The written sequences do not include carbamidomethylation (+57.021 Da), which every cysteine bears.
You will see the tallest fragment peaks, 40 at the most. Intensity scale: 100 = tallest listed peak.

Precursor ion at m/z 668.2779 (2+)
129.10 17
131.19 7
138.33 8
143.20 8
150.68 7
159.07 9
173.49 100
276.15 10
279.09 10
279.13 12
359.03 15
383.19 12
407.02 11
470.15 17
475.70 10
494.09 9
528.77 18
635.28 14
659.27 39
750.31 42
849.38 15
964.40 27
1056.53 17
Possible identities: {"QNEDVDCAQEK": "confident, 99%"}
Mods: only the fixed ones
Molecular formula: C51H82N16O24S
Calculated mass: 1334.5409 Da
Share of listed intensity explained: 42%
Taxon: Mus musculus
Precursor neutral mass: 1334.541 Da
Matched peaks:
750.31: y6
659.27: p-H2O++
964.40: y8
470.15: b4-NH3
129.10: y1-H2O
849.38: y7
635.28: y5
276.15: y2

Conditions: Sampled organism(s): Mus musculus. Enzymatic digestion was performed using trypsin. The spectra come from Orbitrap Fusion Lumos, and fragmentation was by HCD.